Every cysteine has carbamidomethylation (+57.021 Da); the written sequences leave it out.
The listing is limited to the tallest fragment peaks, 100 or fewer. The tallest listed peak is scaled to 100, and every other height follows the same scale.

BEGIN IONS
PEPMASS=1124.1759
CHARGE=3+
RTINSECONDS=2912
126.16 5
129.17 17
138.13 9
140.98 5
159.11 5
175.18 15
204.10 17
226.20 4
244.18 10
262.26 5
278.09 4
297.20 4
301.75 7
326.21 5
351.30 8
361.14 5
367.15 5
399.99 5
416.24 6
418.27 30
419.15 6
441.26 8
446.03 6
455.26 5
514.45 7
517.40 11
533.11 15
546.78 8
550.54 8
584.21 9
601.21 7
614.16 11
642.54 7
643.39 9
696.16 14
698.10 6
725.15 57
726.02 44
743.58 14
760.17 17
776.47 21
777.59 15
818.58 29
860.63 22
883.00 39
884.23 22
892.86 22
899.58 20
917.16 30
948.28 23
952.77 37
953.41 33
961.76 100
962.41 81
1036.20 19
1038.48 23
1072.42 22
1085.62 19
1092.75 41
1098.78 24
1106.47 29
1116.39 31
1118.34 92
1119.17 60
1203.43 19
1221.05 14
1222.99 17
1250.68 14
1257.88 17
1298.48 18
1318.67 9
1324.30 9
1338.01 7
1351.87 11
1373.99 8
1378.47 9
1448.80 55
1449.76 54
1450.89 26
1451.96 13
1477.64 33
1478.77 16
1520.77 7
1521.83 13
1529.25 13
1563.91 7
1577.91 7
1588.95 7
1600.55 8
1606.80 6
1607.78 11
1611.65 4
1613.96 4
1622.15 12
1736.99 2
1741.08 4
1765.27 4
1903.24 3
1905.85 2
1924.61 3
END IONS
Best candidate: KDATAAGVN[+0.9840]VHYYEDESAPTGTCGVCVVGGER
Assignment confidence: 0.55
Alternative assignments: KDATAAGVNVHYYEDESAPTGTCGVCVVGGER picked at isotope +1 (prob. 0.10); another sequence or form (prob. 0.35)
The 1 Da shift has two readings: isotope or deamidation.
Neutral mass: 3369.506 Da
Annotated peaks (best match): y1 +R (175.18); y3 +GE (361.14); y4 +G (418.27); y5 +V (517.40); y7 +CV (776.47); y10 +CGV (1092.75); y10 2+ (546.78); y12 +GT (1250.68); y13 +T (1351.87); y14 +P (1448.80); y14 2+ (725.15); y16 +SA (1606.80); y20 2+ (1072.42); y31 2+ (1622.15); b2 +KD (244.18); b4 +AT (416.24); b14 (1520.77); b15 2+ +D (818.58); b16 2+ +E (883.00); b18 2+ +SA (961.76); b25 2+ (1298.48); b26 2+ +C (1378.47); b28 2+ +VV (1477.64); b2-H2O (226.20); b3-H2O (297.20); b18-NH3 (1905.85); a15 (1607.78); b18-H2O 2+ or b18-NH3 2+ (953.41); parent-H2O 3+ (1118.34); y4 13C (419.15); y14 13C (1449.76)

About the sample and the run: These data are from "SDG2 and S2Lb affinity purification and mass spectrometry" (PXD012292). In terms of species, the sample is from Arabidopsis thaliana. Sample details: material: seedlings; time: 10 days old. Digest: trypsin. Measured on Orbitrap Fusion. Fragment tolerance: 0.5 m/z.